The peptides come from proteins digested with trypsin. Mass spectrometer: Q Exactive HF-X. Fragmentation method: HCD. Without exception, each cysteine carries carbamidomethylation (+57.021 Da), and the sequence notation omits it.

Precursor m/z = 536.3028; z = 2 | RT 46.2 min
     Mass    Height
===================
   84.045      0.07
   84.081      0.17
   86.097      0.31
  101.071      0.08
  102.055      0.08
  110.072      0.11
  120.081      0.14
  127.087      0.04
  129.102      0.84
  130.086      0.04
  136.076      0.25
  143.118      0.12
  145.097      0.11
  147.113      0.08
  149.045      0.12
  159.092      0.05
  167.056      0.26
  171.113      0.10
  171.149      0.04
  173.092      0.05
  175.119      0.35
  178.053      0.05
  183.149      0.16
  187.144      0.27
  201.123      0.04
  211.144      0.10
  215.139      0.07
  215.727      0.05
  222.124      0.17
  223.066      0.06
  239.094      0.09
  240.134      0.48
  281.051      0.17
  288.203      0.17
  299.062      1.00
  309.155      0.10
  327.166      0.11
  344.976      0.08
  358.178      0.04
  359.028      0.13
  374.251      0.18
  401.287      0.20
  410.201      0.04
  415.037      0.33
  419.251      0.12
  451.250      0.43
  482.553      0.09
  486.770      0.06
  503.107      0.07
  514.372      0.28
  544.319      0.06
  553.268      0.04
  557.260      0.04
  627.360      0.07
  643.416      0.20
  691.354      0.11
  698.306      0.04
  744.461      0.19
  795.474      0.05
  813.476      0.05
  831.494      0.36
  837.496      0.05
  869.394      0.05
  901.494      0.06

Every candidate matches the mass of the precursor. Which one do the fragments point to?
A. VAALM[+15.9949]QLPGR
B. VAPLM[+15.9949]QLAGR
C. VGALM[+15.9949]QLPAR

VAPLM[+15.9949]QLAGR, candidate B. b and y ions with a match: 5 for A, 7 for B and 2 for C.

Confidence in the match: confident
Identified fragments: 84.045 [imm(Q-NH3)], 86.097 [imm(L/I)], 101.071 [imm(Q)], 143.118 [a2], 171.113 [b2], 175.119 [y1], 419.251 [y8-CH4SO²⁺], 451.250 [y8²⁺], 486.770 [y9²⁺], 544.319 [y5], 627.360 [y6-CH4SO], 691.354 [y6], 837.496 [y8-CH4SO], 901.494 [y8]